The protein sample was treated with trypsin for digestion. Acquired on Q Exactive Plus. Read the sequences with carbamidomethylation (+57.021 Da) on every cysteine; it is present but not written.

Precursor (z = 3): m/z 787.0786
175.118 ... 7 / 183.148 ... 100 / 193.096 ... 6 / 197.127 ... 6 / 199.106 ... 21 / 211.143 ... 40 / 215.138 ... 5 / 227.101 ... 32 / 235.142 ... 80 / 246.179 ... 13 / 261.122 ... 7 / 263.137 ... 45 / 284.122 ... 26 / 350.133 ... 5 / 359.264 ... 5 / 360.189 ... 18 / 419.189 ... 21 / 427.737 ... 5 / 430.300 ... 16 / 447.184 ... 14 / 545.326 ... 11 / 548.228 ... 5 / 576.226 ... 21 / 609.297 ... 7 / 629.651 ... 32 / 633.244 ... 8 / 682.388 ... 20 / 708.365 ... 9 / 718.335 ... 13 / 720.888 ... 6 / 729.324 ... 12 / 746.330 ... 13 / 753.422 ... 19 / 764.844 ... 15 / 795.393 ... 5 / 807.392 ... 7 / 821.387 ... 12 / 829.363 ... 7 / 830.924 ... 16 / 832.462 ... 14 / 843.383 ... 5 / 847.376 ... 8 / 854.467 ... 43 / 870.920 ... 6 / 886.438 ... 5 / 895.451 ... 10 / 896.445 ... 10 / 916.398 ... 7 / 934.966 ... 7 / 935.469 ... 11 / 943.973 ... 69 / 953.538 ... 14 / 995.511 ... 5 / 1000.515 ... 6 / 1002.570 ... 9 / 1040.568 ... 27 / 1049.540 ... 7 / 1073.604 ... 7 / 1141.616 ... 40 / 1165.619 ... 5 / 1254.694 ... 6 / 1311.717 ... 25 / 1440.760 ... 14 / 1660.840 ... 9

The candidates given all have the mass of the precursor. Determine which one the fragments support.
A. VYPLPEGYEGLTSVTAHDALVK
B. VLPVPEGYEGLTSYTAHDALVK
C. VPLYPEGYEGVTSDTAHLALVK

VYPLPEGYEGLTSVTAHDALVK (A).

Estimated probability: 99%
Peak assignments:
  183.15 int(PL-CO)
  235.14 a2
  943.97 y18²⁺
  263.14 b2
  854.47 y8
  1141.62 y11
  211.14 int(PL)
  227.10 int(PE)
  1040.57 y10
  284.12 int(PEG)
  1311.72 y13
  576.23 int(PEGYE)
  199.11 int(PE-CO)
  682.39 y6
  753.42 y7
  360.19 b3
  430.30 y4
  830.92 y16²⁺
  447.18 int(PEGY)
  953.54 y9
  1440.76 y14
  246.18 y2
  545.33 y5
  935.47 y18-H2O²⁺ M+1
  895.45 y17²⁺
  1660.84 y16
  633.24 int(PEGYEG)
  934.97 y18-H2O²⁺
  261.12 int(YP)
  197.13 int(LT-H2O)
  720.89 y14²⁺
  1000.52 y19²⁺
  1254.69 y12
  427.74 y8²⁺
  350.13 int(EGY)
  886.44 y17-H2O²⁺
  215.14 int(LT)
  359.26 y3